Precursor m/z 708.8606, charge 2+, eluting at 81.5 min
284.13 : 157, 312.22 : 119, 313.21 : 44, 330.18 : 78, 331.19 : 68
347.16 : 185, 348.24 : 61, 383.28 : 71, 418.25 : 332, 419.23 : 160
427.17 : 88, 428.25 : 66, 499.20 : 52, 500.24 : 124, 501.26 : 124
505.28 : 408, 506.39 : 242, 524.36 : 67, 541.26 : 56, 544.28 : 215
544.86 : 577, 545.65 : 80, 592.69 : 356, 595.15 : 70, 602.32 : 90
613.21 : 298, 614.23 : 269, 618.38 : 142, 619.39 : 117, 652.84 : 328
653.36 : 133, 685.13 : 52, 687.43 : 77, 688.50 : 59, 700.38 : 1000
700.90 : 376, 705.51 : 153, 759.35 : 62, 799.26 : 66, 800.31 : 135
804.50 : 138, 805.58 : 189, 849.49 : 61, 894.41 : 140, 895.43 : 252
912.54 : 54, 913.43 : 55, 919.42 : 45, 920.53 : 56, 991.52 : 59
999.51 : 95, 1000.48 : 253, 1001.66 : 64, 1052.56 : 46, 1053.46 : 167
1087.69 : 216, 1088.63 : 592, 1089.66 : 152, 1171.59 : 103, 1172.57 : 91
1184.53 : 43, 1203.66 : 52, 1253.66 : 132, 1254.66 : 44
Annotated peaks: 312.22 b3-H2O, 347.16 y3, 418.25 y4, 427.17 b4, 505.28 y5, 544.28 y11++, 595.15 b6-H2O, 613.21 b6, 618.38 y6, 687.43 y7-H2O, 705.51 y7, 799.26 b8, 804.50 y8, 894.41 b9-H2O, 912.54 b9, 919.42 y9, 999.51 b10, 1052.56 b11-H2O, 1087.69 y11, 1171.59 b12, 1172.57 b12 13C, 1184.53 y12-H2O
Best candidate: (+42.01)-ATDPADVSLSATVK
Posterior probability: 0.99
Runners-up: none close
Mods: acetylation on the N-terminus; Chemical formula: C60H101N15O24; Bond coverage: 10 of 13; Species: Prymnesium parvum; Residues whose order the peaks leave open: A1-D3, V13-K14

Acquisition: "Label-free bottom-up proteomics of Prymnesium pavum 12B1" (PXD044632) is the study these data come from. Source species: Prymnesium parvum. Experimental condition: strain: 12B1; material: lyophilized cell pellet; extract: tryptic peptides (urea/SDS lysate). Digestion: trypsin. Data were collected with CID fragmentation on Orbitrap Fusion. Expect fragment mass errors of up to 0.5 m/z.